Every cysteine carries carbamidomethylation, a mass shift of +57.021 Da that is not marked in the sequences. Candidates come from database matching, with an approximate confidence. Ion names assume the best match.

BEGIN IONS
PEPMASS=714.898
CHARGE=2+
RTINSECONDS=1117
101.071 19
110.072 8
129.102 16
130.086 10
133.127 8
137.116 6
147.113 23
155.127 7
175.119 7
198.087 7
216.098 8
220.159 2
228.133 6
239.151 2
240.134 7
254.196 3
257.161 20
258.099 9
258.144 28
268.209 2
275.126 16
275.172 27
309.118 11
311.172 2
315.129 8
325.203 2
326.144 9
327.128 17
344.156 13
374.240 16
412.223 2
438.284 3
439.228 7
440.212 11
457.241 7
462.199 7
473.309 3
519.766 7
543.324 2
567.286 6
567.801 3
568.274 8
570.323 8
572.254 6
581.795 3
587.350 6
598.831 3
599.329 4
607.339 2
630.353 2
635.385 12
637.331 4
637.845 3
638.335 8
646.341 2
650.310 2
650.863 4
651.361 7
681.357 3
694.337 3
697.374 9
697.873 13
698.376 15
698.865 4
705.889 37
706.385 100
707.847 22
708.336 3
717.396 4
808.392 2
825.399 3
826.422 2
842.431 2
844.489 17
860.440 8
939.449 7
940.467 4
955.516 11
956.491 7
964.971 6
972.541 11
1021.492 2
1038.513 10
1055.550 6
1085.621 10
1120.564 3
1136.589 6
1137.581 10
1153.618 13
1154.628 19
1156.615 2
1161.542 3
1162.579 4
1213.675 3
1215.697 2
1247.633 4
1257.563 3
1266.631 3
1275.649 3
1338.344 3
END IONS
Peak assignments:
mz,ion
147.113,y1
275.172,y2
374.240,y3
473.309,y4
587.350,y5
844.489,y7
972.541,y8
1085.621,y9
543.324,y9 2+
1213.675,y10
650.863,y11 2+
216.098,b2
344.156,b3
457.241,b4
842.431,b7
956.491,b8
1055.550,b9
1154.628,b10
129.102,y1-H2O
130.086,y1-NH3
257.161,y2-H2O
258.144,y2-NH3
570.323,y5-NH3
698.376,y6-H2O
955.516,y8-NH3
598.831,y10-NH3 2+
198.087,b2-H2O
326.144,b3-H2O
327.128,b3-NH3
439.228,b4-H2O
440.212,b4-NH3
567.286,b5-H2O
568.274,b5-NH3
939.449,b8-NH3
1038.513,b9-NH3
519.766,b9-NH3 2+
1137.581,b10-NH3
101.071,a1
705.889,precursor-H2O 2+
706.385,precursor-NH3 2+
228.133,int. VQ
599.329,y10-NH3 2+ iso1
Peptide call: QSQLQKENVVQK
Estimated probability: 0.99
Modified residues: none
Elemental formula: C60H105N19O21
Share of listed intensity explained: 65%
Bonds covered: 10 of 11
Source protein: Transcriptional repressor p66-beta (GATAD2B, Q8WXI9)
Position in protein: 188-199
Measured neutral mass: 1427.781 Da
Stretches of unproven order: K6-E7

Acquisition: The sample material stems from Homo sapiens. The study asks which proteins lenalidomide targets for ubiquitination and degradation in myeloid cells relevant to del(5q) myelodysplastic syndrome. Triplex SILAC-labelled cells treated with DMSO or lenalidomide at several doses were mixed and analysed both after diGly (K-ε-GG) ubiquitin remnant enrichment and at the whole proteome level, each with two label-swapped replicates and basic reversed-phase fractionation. The sample: extract: whole proteome; method: triplex SILAC (light/medium/heavy), basic reversed-phase fractionation, Q Exactive; silac mix: light DMSO, medium lenalidomide 1 uM, heavy lenalidomide 10 uM; fraction: 10. Peptides were produced with trypsin as the protease. Fragmentation: HCD.